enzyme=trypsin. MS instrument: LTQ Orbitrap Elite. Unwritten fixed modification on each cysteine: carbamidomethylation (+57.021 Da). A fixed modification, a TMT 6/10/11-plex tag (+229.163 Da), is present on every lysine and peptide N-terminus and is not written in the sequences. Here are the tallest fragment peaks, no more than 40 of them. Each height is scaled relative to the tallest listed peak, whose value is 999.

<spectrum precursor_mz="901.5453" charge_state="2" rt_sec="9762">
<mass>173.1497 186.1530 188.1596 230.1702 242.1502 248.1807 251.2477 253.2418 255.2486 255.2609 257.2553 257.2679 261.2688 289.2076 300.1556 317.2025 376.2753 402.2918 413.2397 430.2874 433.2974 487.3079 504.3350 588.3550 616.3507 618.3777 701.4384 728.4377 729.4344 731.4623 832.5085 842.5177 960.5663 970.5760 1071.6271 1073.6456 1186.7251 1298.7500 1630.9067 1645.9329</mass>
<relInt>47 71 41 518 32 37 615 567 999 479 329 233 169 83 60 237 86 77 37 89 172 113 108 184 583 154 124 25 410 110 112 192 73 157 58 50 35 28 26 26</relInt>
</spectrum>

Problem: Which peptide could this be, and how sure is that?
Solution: SLGELIQTLNAGK (99%)

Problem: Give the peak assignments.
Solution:
376.2753: y1
433.2974: y2
504.3350: y3
618.3777: y4
731.4623: y5
832.5085: y6
960.5663: y7
1073.6456: y8
1186.7251: y9
317.2025: b1
430.2874: b2
487.3079: b3
616.3507: b4
729.4344: b5
842.5177: b6
970.5760: b7
1071.6271: b8
1298.7500: b10
289.2076: a1
402.2918: a2
588.3550: a4
701.4384: a5
300.1556: int LGE
413.2397: int LGEL
230.1702: tag ion

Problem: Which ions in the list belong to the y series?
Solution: y1, y2, y3, y4, y5, y6, y7, y8 and y9.

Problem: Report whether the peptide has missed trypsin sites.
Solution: No, none.

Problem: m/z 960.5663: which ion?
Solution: m/z 960.5663 is due to y7, that is, the last 7 residues (QTLNAGK), charge 1+.